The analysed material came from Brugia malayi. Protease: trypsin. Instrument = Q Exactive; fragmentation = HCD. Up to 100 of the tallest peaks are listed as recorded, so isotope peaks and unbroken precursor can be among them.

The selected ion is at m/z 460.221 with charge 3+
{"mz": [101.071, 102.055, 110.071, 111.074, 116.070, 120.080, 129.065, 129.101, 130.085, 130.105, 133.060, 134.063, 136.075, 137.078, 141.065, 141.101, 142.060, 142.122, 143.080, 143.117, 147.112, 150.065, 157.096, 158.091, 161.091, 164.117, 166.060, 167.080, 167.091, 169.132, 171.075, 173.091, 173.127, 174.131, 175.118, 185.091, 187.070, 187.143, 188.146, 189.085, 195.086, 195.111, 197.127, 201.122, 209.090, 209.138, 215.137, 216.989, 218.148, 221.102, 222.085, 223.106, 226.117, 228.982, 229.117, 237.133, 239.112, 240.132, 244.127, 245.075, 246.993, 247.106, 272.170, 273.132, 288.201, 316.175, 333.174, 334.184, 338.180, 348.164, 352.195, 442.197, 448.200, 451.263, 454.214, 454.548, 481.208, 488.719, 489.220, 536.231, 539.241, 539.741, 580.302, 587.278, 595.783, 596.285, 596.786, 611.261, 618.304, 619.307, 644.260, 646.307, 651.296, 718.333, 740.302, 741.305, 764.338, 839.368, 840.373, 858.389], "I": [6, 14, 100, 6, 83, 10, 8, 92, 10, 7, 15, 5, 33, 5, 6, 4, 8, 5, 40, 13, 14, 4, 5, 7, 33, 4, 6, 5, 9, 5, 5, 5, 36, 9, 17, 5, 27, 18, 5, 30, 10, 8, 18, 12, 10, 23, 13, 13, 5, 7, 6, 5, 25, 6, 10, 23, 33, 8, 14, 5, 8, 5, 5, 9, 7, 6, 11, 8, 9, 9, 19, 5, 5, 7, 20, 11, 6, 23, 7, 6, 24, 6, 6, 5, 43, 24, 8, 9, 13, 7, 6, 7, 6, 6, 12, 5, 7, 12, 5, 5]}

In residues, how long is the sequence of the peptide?
12 amino acid residues.

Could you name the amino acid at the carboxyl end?
G (glycine).

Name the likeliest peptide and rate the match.
STLTHVEYDKEG, probability 0.99

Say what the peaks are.
102.06 imm E, 110.07 imm H, 111.07 imm H iso1, 136.08 imm Y, 137.08 imm Y iso1, 161.09 a2, 167.09 y3++, 171.08 b2-H2O, 187.07 y2-H2O, 189.09 b2, 333.17 y3, 334.18 internal-LTH-H2O, 338.18 internal-THV, 352.20 internal-LTH, 448.20 y4, 451.26 internal-LTHV, 454.21 p-H2O+++, 454.55 p-H2O+++ iso1, 488.72 y8++, 489.22 y8++ iso1, 536.23 internal-EYDK, 539.24 y9++, 539.74 y9++ iso1, 595.78 y10++, 596.29 y10++ iso1, 596.79 y10++ iso2, 611.26 y5, 646.31 y11++, 740.30 y6, 741.31 y6 iso1, 839.37 y7, 840.37 y7 iso1

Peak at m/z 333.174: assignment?
m/z 333.174 corresponds to y3, i.e. the last 3 residues (KEG), charge 1+.

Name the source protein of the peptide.
Inositol-1-monophosphatase (Bm3350, A0A1I9G5X7), residues 309 to 320 (not unique: other genes encoding it, 1).

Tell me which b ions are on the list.
b2.

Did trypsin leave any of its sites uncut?
Missed sites: 1, after K10.